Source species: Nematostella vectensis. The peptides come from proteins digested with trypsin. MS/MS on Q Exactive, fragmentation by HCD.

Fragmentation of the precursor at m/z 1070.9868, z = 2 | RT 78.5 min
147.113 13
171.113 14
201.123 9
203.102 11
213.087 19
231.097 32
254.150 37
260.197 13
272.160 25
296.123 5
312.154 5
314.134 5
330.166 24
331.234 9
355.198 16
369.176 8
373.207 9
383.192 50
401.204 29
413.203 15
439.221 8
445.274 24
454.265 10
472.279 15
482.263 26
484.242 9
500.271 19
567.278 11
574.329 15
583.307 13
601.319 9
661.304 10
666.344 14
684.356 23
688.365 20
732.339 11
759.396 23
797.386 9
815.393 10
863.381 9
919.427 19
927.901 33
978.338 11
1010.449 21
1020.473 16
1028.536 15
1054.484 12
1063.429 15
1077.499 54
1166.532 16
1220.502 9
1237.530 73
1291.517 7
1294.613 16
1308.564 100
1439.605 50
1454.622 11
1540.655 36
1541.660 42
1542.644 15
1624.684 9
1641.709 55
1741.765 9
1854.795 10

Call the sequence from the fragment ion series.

Converting the precursor at m/z 1070.9868 (2+) to neutral mass gives 2139.959 Da.

y ladder from the C-terminus, baseline water + proton = 19.018:
y1 147.113: +128.095 = K
y2 260.197: +113.084 = L/I
y3 331.234: +71.037 = A
y4 445.274: +114.040 = N
y6 688.365: +243.091 = a gap consistent with D + Q, or E + N, or G + W
y7 759.396: +71.031 = A
y8 919.427: +160.031 = C(+57.02)
y9 1020.473: +101.046 = T
y10 1077.499: +57.026 = G
y11 1237.530: +160.031 = C(+57.02)
y12 1308.564: +71.034 = A
y13 1439.605: +131.041 = M
y14 1540.655: +101.050 = T
y15 1641.709: +101.054 = T
Final y -> MH+: 499.26 = unidentified residues

b series, N-terminal residue first, counted from a proton (1.007):
b2 171.113: +170.106 = a gap consistent with A + V, or G + L/I
b3 272.160: +101.047 = T
b4 401.204: +129.044 = E
b5 500.271: +99.067 = V
b6 601.319: +101.048 = T

So far the sequence reads (170.106 Da)TEVTTMAC(cam)GTC(cam)A(243.091 Da)NALK, with masses in place of the unread parts. L stands for leucine or isoleucine, which have the same mass.

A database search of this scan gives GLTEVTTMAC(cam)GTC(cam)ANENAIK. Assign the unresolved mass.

GL accounts for the 170.106 gap (calc. 170.106).
NE accounts for the 243.091 gap (calc. 243.086).
The peptide's calculated mass is 2139.960 Da.

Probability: 99%
Marked peaks: 147.113 y1, 260.197 y2, 331.234 y3, 445.274 y4, 688.365 y6, 759.396 y7, 919.427 y8, 1020.473 y9, 1077.499 y10, 1237.530 y11, 1308.564 y12, 1439.605 y13, 1540.655 y14, 1641.709 y15, 171.113 b2, 272.160 b3, 401.204 b4, 500.271 b5, 601.319 b6, 1220.502 y11-NH3, 1624.684 y15-NH3, 254.150 b3-H2O, 383.192 b4-H2O, 482.263 b5-H2O, 583.307 b6-H2O, 684.356 b7-H2O, 815.393 b8-H2O, 373.207 a4, 472.279 a5, 201.123 internal VT, 203.102 internal TT, 213.087 internal TE-H2O, 231.097 internal TE, 312.154 internal TEV-H2O, 330.166 internal TEV, 1541.660 y14 M+1